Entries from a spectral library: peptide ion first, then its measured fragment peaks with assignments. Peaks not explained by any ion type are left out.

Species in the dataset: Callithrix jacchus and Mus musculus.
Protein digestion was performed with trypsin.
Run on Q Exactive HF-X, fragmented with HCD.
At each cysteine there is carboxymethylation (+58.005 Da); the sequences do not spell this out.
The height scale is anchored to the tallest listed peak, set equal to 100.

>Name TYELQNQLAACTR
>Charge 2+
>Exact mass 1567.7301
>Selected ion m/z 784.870
#Ion m/z	intensity	annotation
136.076	89	imm Y
175.119	42	y1
237.123	100	a2
265.117	66	b2
394.160	44	b3
437.181	24	y3
508.219	27	y4
579.256	42	y5
692.340	33	y6
820.392	20	y7
934.441	53	y8
1062.506	34	y9
1175.583	28	y10
1304.622	19	y11
$$$$
Match confidence: 99%

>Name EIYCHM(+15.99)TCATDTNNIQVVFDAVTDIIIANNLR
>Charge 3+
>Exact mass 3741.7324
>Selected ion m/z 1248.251
#Ion m/z	intensity	annotation
402.244	11	y3
433.206	9	int VFDA
516.289	32	y4
587.324	63	y5
700.409	61	y6
813.493	49	y7
856.798	13	b14-NH3++
865.308	21	b14++
912.847	10	b15-H2O++
913.332	11	b15-NH3++
921.851	22	b15++
926.577	28	y8
952.348	8	b7
977.363	8	b16-NH3++
985.874	8	b16++
1026.402	8	b17-H2O++
1026.905	14	b17-NH3++
1035.414	14	b17++
1041.605	43	y9
1113.360	8	b8
1142.651	100	y10
1184.390	12	b9
1241.720	40	y11
1267.431	10	b10-H2O
1285.440	11	b10
1312.757	32	y12
1400.467	16	b11
1427.784	43	y13
1574.851	70	y14
1615.564	8	b13
1673.917	45	y15
1729.600	12	b14
1772.993	16	y16
1842.700	21	b15
1901.053	14	y17
1970.761	8	b16
2069.821	9	b17
$$$$
Match confidence: 98%

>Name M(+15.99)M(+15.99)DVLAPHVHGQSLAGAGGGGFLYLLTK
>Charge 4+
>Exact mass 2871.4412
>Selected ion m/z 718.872
#Ion m/z	intensity	annotation
201.123	23	int SL
215.139	23	int LT
216.098	25	int QS
248.161	66	y2
277.154	23	int LY
295.077	24	b2
318.181	24	int GFL
361.244	49	y3
410.104	34	b3
474.329	43	y4
475.221	40	int M(+15.99)DVL
509.174	46	b4
622.252	27	b5
637.392	100	y5
693.289	24	b6
709.318	26	b13-H2O++
709.826	34	b13-NH3++
750.478	91	y6
838.902	26	b16++
839.401	30	b16++ iso1
954.573	35	y8
1011.597	44	y9
1068.613	42	y10
1125.635	92	y11
$$$$
Match confidence: 90%